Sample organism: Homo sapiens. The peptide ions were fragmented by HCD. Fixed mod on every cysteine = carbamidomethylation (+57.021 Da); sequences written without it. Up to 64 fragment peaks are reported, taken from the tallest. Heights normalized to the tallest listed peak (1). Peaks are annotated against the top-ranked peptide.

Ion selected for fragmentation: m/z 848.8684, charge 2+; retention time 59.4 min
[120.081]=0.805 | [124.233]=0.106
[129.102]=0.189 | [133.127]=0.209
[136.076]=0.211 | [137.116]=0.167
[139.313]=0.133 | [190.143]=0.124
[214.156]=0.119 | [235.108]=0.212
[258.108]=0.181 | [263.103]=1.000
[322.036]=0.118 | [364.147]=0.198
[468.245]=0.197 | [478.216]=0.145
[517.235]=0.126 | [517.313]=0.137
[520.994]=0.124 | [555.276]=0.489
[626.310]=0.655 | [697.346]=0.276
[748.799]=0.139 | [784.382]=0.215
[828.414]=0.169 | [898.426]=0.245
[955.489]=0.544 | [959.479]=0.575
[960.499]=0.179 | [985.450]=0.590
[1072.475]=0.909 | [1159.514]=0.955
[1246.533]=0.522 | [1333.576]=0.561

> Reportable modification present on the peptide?
None to report.

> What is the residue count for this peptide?
17 amino acid residues.

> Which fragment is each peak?
y4 468.25; y5 555.28; y6 626.31; y7 697.35; y8 784.38; y9 898.43; y10 985.45; y11 1072.48; y12 1159.51; y13 1246.53; y14 1333.58; b2 263.10; b3 364.15; y1-H2O 129.10; a2 235.11; imm F 120.08

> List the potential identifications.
{"FDTSSSSSNSAASSSFK": "near certain, 99%"}

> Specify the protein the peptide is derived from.
Nuclear pore complex protein Nup153 (NUP153, P49790), residues 888 to 904.

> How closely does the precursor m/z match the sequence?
-0.1 ppm, based on a calculated m/z of 848.8685.

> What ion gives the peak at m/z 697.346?
m/z 697.346 is y7: the last 7 residues (AASSSFK), charge 1+.